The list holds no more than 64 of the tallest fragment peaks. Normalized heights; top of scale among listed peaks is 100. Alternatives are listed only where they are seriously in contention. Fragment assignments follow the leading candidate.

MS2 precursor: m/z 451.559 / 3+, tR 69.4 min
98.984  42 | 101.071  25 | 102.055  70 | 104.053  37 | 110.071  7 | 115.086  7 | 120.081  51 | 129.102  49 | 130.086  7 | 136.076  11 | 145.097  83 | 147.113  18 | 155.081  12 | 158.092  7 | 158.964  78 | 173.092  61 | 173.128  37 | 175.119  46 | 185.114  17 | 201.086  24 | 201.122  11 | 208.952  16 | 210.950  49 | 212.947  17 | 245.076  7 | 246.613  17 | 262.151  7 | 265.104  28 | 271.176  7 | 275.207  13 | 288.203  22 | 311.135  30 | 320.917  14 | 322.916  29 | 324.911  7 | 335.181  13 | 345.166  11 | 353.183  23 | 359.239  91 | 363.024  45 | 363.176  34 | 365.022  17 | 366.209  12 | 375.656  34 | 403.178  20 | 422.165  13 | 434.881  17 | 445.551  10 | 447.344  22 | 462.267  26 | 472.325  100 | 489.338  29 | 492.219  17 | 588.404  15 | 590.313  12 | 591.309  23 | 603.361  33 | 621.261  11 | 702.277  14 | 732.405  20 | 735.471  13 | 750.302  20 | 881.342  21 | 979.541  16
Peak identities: 175.119 y1+, 288.203 y2+, 359.239 y3+, 472.325 y4+, 603.361 y5+, 732.405 y6+, 363.176 b3+, 492.219 b4+, 246.613 b4++, 621.261 b5+, 311.135 b5++, 750.302 b6+, 375.656 b6++, 881.342 b7+, 158.092 y1-NH3+, 271.176 y2-NH3+, 345.166 b3-H2O+, 335.181 a3+, 445.551 p-H2O+++, 102.055 E immonium, 104.053 M immonium, 110.071 H immonium
Putative peptide: KN(-nh3)HEEEMLALR
Conf.: 75%

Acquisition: The biological material was derived from Arabidopsis thaliana. Digestion: trypsin. Spectra from Q Exactive, fragmentation method HCD.